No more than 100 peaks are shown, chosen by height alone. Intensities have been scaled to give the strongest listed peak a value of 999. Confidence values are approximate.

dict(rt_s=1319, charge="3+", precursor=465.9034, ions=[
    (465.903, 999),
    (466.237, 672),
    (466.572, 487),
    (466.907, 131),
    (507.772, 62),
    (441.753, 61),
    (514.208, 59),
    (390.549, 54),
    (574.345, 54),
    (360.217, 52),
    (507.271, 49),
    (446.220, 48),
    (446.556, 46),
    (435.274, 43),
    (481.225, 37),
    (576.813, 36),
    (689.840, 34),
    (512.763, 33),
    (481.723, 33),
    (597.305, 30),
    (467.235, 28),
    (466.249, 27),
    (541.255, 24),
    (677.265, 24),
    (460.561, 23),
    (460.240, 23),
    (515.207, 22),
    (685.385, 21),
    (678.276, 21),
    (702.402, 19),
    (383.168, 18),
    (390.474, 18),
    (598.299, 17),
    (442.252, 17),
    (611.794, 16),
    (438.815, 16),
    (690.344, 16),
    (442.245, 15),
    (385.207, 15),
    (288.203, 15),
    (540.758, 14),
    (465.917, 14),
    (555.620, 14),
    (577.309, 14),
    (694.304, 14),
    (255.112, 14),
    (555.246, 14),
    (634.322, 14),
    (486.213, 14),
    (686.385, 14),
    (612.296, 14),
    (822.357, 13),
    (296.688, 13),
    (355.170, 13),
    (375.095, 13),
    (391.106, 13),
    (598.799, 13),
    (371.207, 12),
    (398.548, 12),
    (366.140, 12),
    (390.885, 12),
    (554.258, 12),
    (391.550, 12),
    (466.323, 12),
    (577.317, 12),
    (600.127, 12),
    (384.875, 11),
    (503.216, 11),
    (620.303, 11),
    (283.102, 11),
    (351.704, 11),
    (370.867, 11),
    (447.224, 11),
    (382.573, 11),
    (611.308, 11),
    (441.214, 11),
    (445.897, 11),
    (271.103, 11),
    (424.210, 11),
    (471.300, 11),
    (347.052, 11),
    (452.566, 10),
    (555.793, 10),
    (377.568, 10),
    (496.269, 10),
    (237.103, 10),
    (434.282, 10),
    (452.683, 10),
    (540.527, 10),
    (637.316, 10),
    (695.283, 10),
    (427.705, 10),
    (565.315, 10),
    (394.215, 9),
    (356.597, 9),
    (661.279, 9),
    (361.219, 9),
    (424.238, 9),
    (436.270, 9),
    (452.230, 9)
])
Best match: [Gln->pyro-Glu]-QDRMYQRFLR (95%)
PTMs: cyclisation to pyroglutamate on the N-terminus
Monoisotopic mass: 1394.6877 Da
Mass error: +0.5 ppm
Backbone bonds with an ion: 7 of 9
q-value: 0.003
From protein: Ribonuclease 4 (Rnase4, Q9JJH1)
Order not shown by the fragments: Q1-D2, Q6-R7
Ions assigned: y2 +LR 288.203; y3 +F 435.274; y5^2 +QR 360.217; y6^2 +Y 441.753; y7^2 +M 507.271; y8^3 +R 390.549; b3 +[Gln->pyro-Glu]-QDR 383.168; b4 +M 514.208; b5 +Y 677.265; b7^2 +QR 481.225; b9^2 +FL 611.308; y4-17 574.345; y5-17 702.402; y5-17^2 351.704; y8-17^2 576.813; y9-17^2 634.322; b3-17 366.140; a3 355.170; a4 486.213; prec^3 465.903; y8^3 M+1 390.885; y6^2 M+1 442.252; prec^3 M+1 466.237; prec^3 M+2 466.572; prec^3 M+3 466.907; b7^2 M+1 481.723; y7^2 M+1 507.772; b4 M+1 515.207; y8-17^2 M+1 577.317

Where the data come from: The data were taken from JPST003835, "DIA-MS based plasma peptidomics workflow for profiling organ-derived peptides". Sampled organism(s): Mus musculus. The sample: material: kidney; extract: endogenous peptide extract. No protease digestion was performed before the peptides were measured. Run on timsTOF HT.